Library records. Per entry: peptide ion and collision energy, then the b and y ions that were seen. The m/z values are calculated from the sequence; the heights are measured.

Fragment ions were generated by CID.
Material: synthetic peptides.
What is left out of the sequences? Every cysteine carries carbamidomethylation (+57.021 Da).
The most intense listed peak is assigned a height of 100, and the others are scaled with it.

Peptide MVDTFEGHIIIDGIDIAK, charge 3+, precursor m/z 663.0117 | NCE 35
-----
  218.150=1 [y2+]
  231.116=8 [b2+]
  280.176=1 [y5++]
  331.234=1 [y3+]
  346.143=4 [b3+]
  366.200=1 [y7++]
  422.742=2 [y8++]
  446.261=1 [y4+]
  447.191=3 [b4+]
  459.195=2 [b8++]
  479.284=1 [y9++]
  515.737=4 [b9++]
  572.279=12 [b10++]
  594.259=2 [b5+]
  604.356=2 [y11++]
  616.366=9 [y6+]
  628.821=7 [b11++]
  632.867=7 [y12++]
  686.334=5 [b12++]
  697.388=9 [y13++]
  714.845=1 [b13++]
  723.302=1 [b6+]
  731.393=13 [y7+]
  770.922=20 [y14++]
  771.387=20 [b14++]
  780.323=1 [b7+]
  821.446=11 [y15++]
  828.901=1 [b15++]
  844.477=18 [y8+]
  878.959=100 [y16++]
  885.443=1 [b16++]
  917.382=1 [b8+]
  920.961=2 [b17++]
  928.494=35 [y17++]
  957.562=6 [y9+]
  1030.466=4 [b9+]
  1070.646=1 [y10+]
  1143.550=4 [b10+]
  1207.704=1 [y11+]
  1256.634=1 [b11+]
  1264.726=1 [y12+]
  1393.769=1 [y13+]
  1428.683=1 [b13+]
  1540.837=1 [y14+]
  1541.767=1 [b14+]
  1656.794=1 [b15+]
-----

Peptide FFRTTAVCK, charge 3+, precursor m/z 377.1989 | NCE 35
-----
  147.113=3 [y1+]
  203.610=3 [y3++]
  226.126=3 [b3++]
  239.128=4 [y4++]
  276.650=3 [b4++]
  289.652=3 [y5++]
  295.144=7 [b2+]
  307.143=9 [y2+]
  327.174=17 [b5++]
  340.176=4 [y6++]
  362.692=37 [b6++]
  406.212=29 [y3+]
  412.227=1 [b7++]
  418.226=82 [y7++]
  451.245=3 [b3+]
  477.249=32 [y4+]
  491.761=100 [y8++]
  492.242=61 [b8++]
  552.293=3 [b4+]
  578.297=5 [y5+]
  653.341=3 [b5+]
  679.344=1 [y6+]
  724.378=2 [b6+]
  823.446=1 [b7+]
-----

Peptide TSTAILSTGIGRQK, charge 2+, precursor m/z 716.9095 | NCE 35
-----
  275.171=3 [y2+]
  290.135=2 [b3+]
  361.172=12 [b4+]
  380.227=1 [y7++]
  423.743=3 [y8++]
  431.272=7 [y3+]
  474.256=16 [b5+]
  480.285=8 [y9++]
  488.294=31 [y4+]
  536.827=13 [y10++]
  572.346=17 [y11++]
  579.828=2 [b12++]
  587.340=7 [b6+]
  601.378=14 [y5+]
  622.870=37 [y12++]
  643.857=7 [b13++]
  658.399=56 [y6+]
  666.386=11 [y13++]
  674.372=3 [b7+]
  759.447=37 [y7+]
  775.420=88 [b8+]
  832.441=14 [b9+]
  846.479=100 [y8+]
  945.525=5 [b10+]
  959.563=99 [y9+]
  1002.547=1 [b11+]
  1072.647=21 [y10+]
  1143.684=6 [y11+]
  1158.648=17 [b12+]
  1244.732=2 [y12+]
  1286.706=9 [b13+]
-----